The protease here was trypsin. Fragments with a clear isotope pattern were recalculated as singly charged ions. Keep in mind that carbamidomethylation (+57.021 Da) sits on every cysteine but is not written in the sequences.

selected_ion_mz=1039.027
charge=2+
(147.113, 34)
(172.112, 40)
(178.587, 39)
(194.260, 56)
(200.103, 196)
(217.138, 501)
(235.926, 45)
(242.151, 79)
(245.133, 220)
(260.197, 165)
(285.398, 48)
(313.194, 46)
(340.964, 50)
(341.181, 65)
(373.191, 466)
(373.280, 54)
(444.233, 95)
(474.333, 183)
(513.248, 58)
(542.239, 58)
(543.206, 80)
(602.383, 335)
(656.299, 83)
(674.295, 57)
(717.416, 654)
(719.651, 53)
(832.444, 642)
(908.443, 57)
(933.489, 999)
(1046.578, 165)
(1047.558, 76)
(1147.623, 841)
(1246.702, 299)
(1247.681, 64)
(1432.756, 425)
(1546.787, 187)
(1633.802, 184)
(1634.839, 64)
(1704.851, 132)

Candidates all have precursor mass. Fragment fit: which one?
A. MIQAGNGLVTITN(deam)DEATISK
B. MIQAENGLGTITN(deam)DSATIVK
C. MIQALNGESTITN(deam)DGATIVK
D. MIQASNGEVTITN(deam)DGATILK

Which one? D, MIQASNGEVTITN(deam)DGATILK.

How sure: high, 99%
Annotated peaks: 147.113 is y1 | 200.103 is internal QA | 217.138 is a2 | 242.151 is internal IQ | 245.133 is b2 | 260.197 is y2 | 373.191 is b3 | 373.280 is y3 | 444.233 is b4 | 474.333 is y4 | 513.248 is b5-H2O | 602.383 is y6 | 717.416 is y7 | 832.444 is y8 | 908.443 is y18-NH3++ | 933.489 is y9 | 1046.578 is y10 | 1147.623 is y11 | 1246.702 is y12 | 1432.756 is y14 | 1546.787 is y15 | 1633.802 is y16 | 1704.851 is y17